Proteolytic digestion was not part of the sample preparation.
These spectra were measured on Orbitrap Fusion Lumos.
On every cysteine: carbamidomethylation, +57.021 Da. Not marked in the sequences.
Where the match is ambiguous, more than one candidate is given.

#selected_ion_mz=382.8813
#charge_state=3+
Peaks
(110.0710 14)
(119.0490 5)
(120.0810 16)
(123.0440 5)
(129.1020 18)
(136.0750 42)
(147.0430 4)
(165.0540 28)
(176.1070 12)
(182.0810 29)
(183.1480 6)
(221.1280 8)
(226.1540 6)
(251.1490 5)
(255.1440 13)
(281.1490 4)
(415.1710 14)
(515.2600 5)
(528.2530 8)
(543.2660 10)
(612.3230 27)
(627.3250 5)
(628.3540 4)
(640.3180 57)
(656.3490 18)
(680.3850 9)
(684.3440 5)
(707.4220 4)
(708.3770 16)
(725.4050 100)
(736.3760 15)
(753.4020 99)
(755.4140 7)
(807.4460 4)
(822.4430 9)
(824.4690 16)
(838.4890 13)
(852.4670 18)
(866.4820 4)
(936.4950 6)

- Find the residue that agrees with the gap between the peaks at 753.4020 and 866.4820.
  The spacing comes out at 113.0800. That corresponds to leucine or isoleucine (L/I), residue mass 113.0841.

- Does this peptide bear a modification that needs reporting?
  Modifications to report: none.

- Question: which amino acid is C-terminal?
  The residue is tyrosine (Y).

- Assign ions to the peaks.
    725.4050 a6
  753.4020 b6
  640.3180 PKYNH internal
  136.0750 Imm-Y
  182.0810 y1
  736.3760 b6-NH3
  110.0710 Imm-H
  415.1710 YNH internal
  838.4890 a7
  543.2660 KYNH internal
  528.2530 YNHL internal
  936.4950 y7
  183.1480 a2
  866.4820 b7
  281.1490 y2

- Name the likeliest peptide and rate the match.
  IPKYNHLVY
ID confidence: 0.99

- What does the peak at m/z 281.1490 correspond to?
  m/z 281.1490 is due to y2, that is, the last 2 residues (VY), charge 1+.

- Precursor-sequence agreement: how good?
  From the calculated m/z, 382.8817, an error of -1.1 ppm follows.

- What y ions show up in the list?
  y1, y2 and y7.

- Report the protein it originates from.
  E3 ubiquitin-protein ligase UBR5 (UBR5, O95071, Homo sapiens), residues 1802 to 1810.